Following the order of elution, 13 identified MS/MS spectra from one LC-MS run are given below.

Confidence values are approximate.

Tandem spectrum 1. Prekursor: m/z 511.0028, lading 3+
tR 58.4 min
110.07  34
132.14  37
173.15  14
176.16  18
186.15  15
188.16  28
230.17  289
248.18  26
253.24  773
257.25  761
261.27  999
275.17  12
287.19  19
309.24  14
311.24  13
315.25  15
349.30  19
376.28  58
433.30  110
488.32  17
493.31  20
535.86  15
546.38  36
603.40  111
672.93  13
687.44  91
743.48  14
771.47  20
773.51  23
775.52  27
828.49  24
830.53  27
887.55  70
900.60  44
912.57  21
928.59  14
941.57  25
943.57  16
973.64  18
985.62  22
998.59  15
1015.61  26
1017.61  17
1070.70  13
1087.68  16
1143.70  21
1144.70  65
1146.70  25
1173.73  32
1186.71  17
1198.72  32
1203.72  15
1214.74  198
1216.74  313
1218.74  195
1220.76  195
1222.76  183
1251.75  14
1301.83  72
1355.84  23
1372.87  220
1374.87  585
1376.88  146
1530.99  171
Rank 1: [TMT6plex]-GK[TMT6plex]NVANLK[TMT6plex]
Est. probability: 90%
Error: +0.2 ppm
Order not fixed by the main ion series: V4-A5, N6-L7
What each peak is:
m/z 230.17: tag ion
m/z 287.19: b1
m/z 376.28: y1
m/z 603.40: y3
m/z 773.51: y5
m/z 887.55: y6
m/z 900.60: a5
m/z 928.59: b5
m/z 1530.99: precursor

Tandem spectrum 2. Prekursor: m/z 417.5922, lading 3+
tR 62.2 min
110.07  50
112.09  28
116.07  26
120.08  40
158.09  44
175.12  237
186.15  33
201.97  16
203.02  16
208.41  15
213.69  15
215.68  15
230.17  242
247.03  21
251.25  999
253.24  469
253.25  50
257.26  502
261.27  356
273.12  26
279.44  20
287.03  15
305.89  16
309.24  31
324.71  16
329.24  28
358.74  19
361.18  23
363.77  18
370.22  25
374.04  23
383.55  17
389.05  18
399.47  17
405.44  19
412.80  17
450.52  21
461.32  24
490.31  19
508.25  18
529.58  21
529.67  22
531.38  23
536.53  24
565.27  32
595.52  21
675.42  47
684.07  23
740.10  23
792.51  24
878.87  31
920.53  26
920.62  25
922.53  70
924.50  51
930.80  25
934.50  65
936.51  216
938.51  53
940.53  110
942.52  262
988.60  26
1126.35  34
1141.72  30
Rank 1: [TMT6plex]-VK[TMT6plex]GFADR
Est. probability: 90%
Error: -0.1 ppm
Protein's organism: Mytilus galloprovincialis
Order not fixed by the main ion series: A5-D6
What each peak is:
m/z 112.09: R-NH3 immonium
m/z 120.08: F immonium
m/z 158.09: y1-NH3
m/z 175.12: y1
m/z 230.17: tag ion
m/z 273.12: y2-NH3
m/z 329.24: b1
m/z 361.18: y3
m/z 508.25: y4
m/z 565.27: y5
m/z 922.53: y6

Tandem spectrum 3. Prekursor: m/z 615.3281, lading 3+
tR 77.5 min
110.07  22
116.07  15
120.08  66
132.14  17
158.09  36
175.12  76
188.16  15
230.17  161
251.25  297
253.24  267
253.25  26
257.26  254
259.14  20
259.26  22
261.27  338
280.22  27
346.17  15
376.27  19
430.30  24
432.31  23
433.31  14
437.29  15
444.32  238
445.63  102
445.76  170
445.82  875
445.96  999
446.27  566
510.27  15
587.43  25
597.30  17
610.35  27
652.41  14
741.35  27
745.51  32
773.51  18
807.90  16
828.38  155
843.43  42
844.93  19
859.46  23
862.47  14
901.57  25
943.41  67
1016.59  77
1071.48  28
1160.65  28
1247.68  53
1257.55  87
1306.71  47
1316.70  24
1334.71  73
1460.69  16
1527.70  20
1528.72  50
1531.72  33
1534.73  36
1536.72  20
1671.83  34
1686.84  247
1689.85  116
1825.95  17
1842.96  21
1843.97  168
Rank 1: [TMT6plex]-K[TMT6plex]WQDSGSSFSTR
Est. probability: 90%
Error: -0.3 ppm
Protein's organism: Mytilus galloprovincialis
Order not fixed by the main ion series: F9-T11
What each peak is:
m/z 120.08: F immonium
m/z 158.09: y1-NH3
m/z 175.12: y1
m/z 230.17: tag ion
m/z 259.14: y2-NH3
m/z 346.17: y3-NH3
m/z 510.27: y4
m/z 587.43: b1
m/z 597.30: y5
m/z 741.35: y7
m/z 745.51: a2
m/z 773.51: b2
m/z 828.38: y8
m/z 901.57: b3
m/z 943.41: y9
m/z 1016.59: b4
m/z 1071.48: y10
m/z 1160.65: b6
m/z 1247.68: b7
m/z 1257.55: y11
m/z 1306.71: a8
m/z 1316.70: b8-H2O
m/z 1334.71: b8
m/z 1843.97: precursor

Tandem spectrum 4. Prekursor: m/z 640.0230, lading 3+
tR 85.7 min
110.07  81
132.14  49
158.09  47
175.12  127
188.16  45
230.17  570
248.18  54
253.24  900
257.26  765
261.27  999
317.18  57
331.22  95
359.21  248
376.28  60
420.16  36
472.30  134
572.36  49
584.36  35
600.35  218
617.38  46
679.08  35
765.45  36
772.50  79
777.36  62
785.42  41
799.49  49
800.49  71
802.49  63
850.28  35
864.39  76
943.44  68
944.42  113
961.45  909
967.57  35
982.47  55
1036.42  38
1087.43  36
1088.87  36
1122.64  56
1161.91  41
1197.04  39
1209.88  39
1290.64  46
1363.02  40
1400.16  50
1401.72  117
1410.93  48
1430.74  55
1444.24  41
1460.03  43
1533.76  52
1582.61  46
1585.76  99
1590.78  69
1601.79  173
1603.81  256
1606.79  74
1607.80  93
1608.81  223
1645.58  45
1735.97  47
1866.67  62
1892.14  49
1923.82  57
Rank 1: [TMT6plex]-ELQK[TMT6plex]PSGGSWGGTR
Est. probability: 99%
Error: -0.1 ppm
Protein's organism: Mytilus galloprovincialis
Order not fixed by the main ion series: G7-T13
What each peak is:
m/z 158.09: y1-NH3
m/z 175.12: y1
m/z 230.17: tag ion
m/z 331.22: a1
m/z 359.21: b1
m/z 472.30: b2
m/z 572.36: a3
m/z 600.35: b3
m/z 777.36: y8
m/z 864.39: y9
m/z 943.44: y10-H2O
m/z 944.42: y10-NH3
m/z 961.45: y10

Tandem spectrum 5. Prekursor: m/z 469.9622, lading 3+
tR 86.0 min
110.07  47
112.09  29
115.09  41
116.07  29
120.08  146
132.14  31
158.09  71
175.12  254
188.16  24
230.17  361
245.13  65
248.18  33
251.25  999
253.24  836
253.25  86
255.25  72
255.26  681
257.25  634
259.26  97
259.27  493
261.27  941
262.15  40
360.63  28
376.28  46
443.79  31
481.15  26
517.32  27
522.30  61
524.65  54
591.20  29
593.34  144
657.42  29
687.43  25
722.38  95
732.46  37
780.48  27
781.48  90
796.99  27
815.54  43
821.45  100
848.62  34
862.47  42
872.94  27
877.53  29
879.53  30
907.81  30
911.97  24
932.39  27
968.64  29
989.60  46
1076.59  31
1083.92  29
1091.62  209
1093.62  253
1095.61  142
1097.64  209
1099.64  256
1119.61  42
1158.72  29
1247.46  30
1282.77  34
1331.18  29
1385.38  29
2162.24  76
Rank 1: [TMT6plex]-K[TMT6plex]VEAFISR
Est. probability: 90%
Error: -0.3 ppm
Protein's organism: Mytilus galloprovincialis
Order not fixed by the main ion series: none
What each peak is:
m/z 112.09: R-NH3 immonium
m/z 120.08: F immonium
m/z 158.09: y1-NH3
m/z 175.12: y1
m/z 230.17: tag ion
m/z 245.13: y2-NH3
m/z 262.15: y2
m/z 443.79: b4(2+)
m/z 517.32: b5(2+)
m/z 522.30: y4
m/z 593.34: y5
m/z 722.38: y6
m/z 815.54: b3
m/z 821.45: y7

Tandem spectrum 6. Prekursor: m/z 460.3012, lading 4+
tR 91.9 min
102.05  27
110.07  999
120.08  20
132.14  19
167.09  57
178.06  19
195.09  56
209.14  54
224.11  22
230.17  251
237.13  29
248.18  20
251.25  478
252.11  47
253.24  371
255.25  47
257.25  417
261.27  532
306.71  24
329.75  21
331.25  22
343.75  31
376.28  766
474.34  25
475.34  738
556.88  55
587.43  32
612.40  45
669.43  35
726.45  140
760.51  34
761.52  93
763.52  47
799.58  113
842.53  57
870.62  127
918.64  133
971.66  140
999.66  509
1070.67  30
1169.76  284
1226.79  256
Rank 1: [TMT6plex]-K[TMT6plex]VLAEIGGHVK[TMT6plex]
Est. probability: 99%
Error: -0.1 ppm
Protein's organism: Mytilus galloprovincialis
Order not fixed by the main ion series: none
What each peak is:
m/z 102.05: E immonium
m/z 110.07: H immonium
m/z 167.09: int GH-CO
m/z 195.09: int GH
m/z 209.14: int HV-CO
m/z 230.17: tag ion
m/z 237.13: int HV
m/z 252.11: int GGH
m/z 306.71: y3(2+)
m/z 343.75: b2(2+)
m/z 376.28: y1
m/z 475.34: y2
m/z 556.88: b6(2+)
m/z 587.43: b1
m/z 612.40: y3
m/z 669.43: y4
m/z 726.45: y5
m/z 799.58: b3
m/z 870.62: b4
m/z 971.66: a5
m/z 999.66: b5
m/z 1169.76: b7
m/z 1226.79: b8

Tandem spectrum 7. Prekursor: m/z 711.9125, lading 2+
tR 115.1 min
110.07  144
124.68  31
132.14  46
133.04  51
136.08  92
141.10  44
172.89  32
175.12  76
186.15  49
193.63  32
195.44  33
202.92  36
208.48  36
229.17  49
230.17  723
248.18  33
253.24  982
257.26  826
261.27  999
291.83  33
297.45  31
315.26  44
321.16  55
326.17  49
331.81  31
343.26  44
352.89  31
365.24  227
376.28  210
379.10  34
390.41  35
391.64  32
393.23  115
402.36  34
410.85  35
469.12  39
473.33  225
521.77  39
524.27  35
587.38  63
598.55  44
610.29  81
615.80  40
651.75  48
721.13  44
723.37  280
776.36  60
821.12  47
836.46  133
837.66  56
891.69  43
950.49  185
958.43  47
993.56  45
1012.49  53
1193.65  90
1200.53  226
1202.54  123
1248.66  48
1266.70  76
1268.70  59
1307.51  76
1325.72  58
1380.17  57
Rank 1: [TMT6plex]-YC[Carbamidomethyl]GLLNPK[TMT6plex]
Est. probability: 99%
Error: -0.1 ppm
Protein's organism: Mytilus galloprovincialis
Order not fixed by the main ion series: C2-G3
What each peak is:
m/z 133.04: C(cam) immonium
m/z 136.08: Y immonium
m/z 230.17: tag ion
m/z 365.24: a1
m/z 376.28: y1
m/z 393.23: b1
m/z 473.33: y2
m/z 587.38: y3
m/z 610.29: b3
m/z 723.37: b4
m/z 836.46: b5
m/z 950.49: b6

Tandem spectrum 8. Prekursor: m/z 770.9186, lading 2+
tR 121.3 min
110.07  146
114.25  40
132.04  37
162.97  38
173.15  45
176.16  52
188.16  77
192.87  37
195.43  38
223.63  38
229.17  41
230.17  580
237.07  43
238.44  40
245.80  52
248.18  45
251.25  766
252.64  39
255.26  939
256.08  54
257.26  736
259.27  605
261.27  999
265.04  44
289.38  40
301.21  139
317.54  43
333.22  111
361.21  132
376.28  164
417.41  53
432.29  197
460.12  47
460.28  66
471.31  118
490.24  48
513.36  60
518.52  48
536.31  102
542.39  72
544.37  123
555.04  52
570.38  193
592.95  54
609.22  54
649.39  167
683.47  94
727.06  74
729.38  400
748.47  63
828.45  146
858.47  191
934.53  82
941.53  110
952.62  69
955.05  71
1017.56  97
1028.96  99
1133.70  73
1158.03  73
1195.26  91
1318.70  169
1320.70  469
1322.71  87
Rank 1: [TMT6plex]-MVM[Oxidation]ADVLC[Carbamidomethyl]K[TMT6plex]
Est. probability: 90%
Error: -0.1 ppm
Protein's organism: Mytilus galloprovincialis
Order not fixed by the main ion series: A4-D5
What each peak is:
m/z 230.17: tag ion
m/z 333.22: a1
m/z 361.21: b1
m/z 376.28: y1
m/z 432.29: a2
m/z 460.28: b2
m/z 536.31: y2
m/z 649.39: y3
m/z 729.38: b5-CH4SO
m/z 748.47: y4
m/z 828.45: b6-CH4SO
m/z 934.53: y6
m/z 941.53: b7-CH4SO
m/z 1017.56: y7-CH4SO
Probably mixed in: [TMT6plex]-ALGVLPGC[Carbamidomethyl]PAK[TMT6plex] (2+, m/z 770.97): b3 471.31, y3 544.37, b4 570.38, b5 683.47, y6 858.47

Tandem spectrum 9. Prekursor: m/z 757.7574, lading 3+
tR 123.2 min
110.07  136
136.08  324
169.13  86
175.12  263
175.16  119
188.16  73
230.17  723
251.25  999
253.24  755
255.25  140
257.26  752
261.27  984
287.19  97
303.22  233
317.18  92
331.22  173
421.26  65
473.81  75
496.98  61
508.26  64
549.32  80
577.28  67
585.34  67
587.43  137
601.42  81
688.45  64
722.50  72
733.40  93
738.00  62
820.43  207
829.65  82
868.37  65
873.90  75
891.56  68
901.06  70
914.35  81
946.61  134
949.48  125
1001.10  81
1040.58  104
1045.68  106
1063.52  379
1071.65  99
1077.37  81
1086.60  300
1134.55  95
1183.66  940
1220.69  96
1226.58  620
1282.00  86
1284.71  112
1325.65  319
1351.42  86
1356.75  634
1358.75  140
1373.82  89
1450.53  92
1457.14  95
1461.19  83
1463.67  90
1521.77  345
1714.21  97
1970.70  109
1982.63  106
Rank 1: [TMT6plex]-K[TMT6plex]YPVVYNESMNTVLR
Est. probability: 99%
Error: +0.2 ppm
Protein's organism: Mytilus galloprovincialis
Order not fixed by the main ion series: P3-V4, M10-L14
What each peak is:
m/z 136.08: Y immonium
m/z 175.12: y1
m/z 230.17: tag ion
m/z 473.81: b4(2+)
m/z 585.34: y5-NH3
m/z 587.43: b1
m/z 722.50: a2
m/z 733.40: y6
m/z 820.43: y7
m/z 946.61: b4
m/z 949.48: y8
m/z 1045.68: b5
m/z 1063.52: y9
m/z 1226.58: y10
m/z 1325.65: y11
m/z 1521.77: y13

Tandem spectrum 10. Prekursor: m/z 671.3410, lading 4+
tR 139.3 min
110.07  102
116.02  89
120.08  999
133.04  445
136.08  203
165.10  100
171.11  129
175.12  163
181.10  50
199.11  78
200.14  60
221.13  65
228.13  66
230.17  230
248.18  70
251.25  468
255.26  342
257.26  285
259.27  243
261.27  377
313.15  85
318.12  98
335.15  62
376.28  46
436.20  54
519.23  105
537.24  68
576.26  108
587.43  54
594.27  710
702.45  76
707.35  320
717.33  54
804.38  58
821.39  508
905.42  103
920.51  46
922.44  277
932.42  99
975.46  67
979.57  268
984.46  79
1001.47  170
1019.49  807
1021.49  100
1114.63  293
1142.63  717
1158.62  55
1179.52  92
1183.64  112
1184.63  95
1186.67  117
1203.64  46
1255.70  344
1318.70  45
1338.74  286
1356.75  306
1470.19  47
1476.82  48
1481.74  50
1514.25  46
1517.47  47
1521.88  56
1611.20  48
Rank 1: [TMT6plex]-K[TMT6plex]DGYGYLTFC[Carbamidomethyl]PTNLGTTC[Carbamidomethyl]R
Est. probability: 99%
Error: +0.1 ppm
Protein's organism: Mytilus galloprovincialis
Order not fixed by the main ion series: G3-G5
What each peak is:
m/z 120.08: F immonium
m/z 133.04: C(cam) immonium
m/z 136.08: Y immonium
m/z 171.11: int LG
m/z 175.12: y1
m/z 181.10: int PT-H2O
m/z 199.11: int PT
m/z 200.14: int NL-CO
m/z 228.13: int NL
m/z 230.17: tag ion
m/z 313.15: int PTN
m/z 318.12: y2-NH3
m/z 335.15: y2
m/z 436.20: y3
m/z 519.23: y4-H2O
m/z 537.24: y4
m/z 576.26: y5-H2O
m/z 587.43: b1
m/z 594.27: y5
m/z 702.45: b2
m/z 707.35: y6
m/z 821.39: y7
m/z 905.42: y8-NH3
m/z 922.44: y8
m/z 979.57: b5
m/z 1001.47: y9-H2O
m/z 1019.49: y9
m/z 1114.63: a6
m/z 1142.63: b6
m/z 1179.52: y10
m/z 1255.70: b7
m/z 1338.74: b8-H2O
m/z 1356.75: b8

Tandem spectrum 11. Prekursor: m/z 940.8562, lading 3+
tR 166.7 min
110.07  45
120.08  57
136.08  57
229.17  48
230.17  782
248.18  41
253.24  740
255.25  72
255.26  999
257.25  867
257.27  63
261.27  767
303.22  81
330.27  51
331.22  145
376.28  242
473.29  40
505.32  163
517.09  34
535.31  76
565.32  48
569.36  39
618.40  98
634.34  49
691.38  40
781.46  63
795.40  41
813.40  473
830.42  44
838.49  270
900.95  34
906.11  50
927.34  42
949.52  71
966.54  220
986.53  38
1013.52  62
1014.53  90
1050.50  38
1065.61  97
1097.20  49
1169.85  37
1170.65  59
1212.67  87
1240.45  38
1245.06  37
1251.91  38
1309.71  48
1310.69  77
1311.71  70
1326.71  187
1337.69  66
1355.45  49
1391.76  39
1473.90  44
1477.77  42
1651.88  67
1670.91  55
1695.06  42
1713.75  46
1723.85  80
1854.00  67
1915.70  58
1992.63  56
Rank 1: [TMT6plex]-TFGYDK[TMT6plex]PNINFVQGYIEK[TMT6plex]
Est. probability: 99%
Error: +0.0 ppm
Protein's organism: Mytilus galloprovincialis
Order not fixed by the main ion series: F2-G3, Y4-D5, P7-N8
What each peak is:
m/z 120.08: F immonium
m/z 136.08: Y immonium
m/z 230.17: tag ion
m/z 303.22: a1
m/z 331.22: b1
m/z 376.28: y1
m/z 505.32: y2
m/z 535.31: b3
m/z 569.36: int K[TMT6plex]PN
m/z 618.40: y3
m/z 691.38: b8(2+)
m/z 781.46: y4
m/z 795.40: b5-H2O
m/z 813.40: b5
m/z 838.49: y5
m/z 949.52: y6-NH3
m/z 966.54: y6
m/z 1065.61: y7
m/z 1170.65: b6
m/z 1212.67: y8
m/z 1309.71: y9-NH3
m/z 1326.71: y9

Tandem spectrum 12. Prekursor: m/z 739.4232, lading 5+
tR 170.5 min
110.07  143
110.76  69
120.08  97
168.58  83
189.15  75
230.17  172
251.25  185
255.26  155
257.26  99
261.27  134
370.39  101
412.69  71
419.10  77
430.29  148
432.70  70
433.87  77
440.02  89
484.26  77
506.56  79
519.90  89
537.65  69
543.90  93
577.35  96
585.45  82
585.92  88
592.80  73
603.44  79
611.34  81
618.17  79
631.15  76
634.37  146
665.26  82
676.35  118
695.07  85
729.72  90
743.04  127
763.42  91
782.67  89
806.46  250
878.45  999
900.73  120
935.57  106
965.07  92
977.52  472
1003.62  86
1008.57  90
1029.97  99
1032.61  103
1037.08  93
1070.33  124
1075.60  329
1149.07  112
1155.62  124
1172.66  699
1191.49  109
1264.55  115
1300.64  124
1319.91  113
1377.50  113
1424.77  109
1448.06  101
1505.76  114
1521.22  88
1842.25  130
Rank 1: [TMT6plex]-SIFGEDVLANLSIEK[TMT6plex]PVHLPPTAPVQGHIR
Est. probability: 90%
Error: -0.6 ppm
Protein's organism: Mytilus galloprovincialis
Order not fixed by the main ion series: S1-I2, L8-L19, P21-A23, P24-R30
What each peak is:
m/z 110.07: H immonium
m/z 120.08: F immonium
m/z 230.17: tag ion
m/z 430.29: b2
m/z 577.35: b3
m/z 634.37: b4
m/z 763.42: b5
m/z 806.46: y7
m/z 878.45: b6
m/z 977.52: b7
m/z 1075.60: y10
m/z 1155.62: y11-NH3
m/z 1172.66: y11

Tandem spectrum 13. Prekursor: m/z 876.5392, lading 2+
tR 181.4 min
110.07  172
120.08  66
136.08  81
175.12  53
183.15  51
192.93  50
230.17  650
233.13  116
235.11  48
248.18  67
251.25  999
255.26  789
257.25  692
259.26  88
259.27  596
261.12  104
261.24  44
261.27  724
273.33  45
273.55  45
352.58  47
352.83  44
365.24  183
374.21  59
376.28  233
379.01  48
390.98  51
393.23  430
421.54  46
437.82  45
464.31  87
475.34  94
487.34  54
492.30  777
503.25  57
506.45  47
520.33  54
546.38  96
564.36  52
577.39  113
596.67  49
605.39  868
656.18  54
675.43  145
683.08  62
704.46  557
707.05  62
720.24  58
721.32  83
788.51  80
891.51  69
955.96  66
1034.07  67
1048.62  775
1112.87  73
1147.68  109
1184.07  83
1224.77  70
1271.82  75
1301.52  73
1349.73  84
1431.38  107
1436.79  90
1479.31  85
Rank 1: [TMT6plex]-YVLVPYIEAVK[TMT6plex]
Est. probability: 99%
Error: -0.0 ppm
Order not fixed by the main ion series: P5-Y6
What each peak is:
m/z 136.08: Y immonium
m/z 230.17: tag ion
m/z 365.24: a1
m/z 374.21: int PYI
m/z 376.28: y1
m/z 393.23: b1
m/z 464.31: a2
m/z 475.34: y2
m/z 492.30: b2
m/z 503.25: int PYIE
m/z 546.38: y3
m/z 577.39: a3
m/z 605.39: b3
m/z 675.43: y4
m/z 704.46: b4
m/z 788.51: y5
m/z 1048.62: y7

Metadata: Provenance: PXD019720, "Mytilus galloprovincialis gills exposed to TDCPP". Taxon: Mytilus galloprovincialis. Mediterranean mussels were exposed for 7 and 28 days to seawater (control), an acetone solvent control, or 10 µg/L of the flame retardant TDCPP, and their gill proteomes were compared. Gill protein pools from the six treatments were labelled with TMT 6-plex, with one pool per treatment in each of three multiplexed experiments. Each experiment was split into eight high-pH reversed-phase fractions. Experimental condition: run type: fraction series; material: gills; mixed conditions: control, solvent control (acetone) and TDCPP 10 µg/L at 7 and 28 days; extract: high pH reversed-phase peptide fraction; fraction: fraction 7. The peptides result from digestion with trypsin. Instrument: LTQ Orbitrap Elite.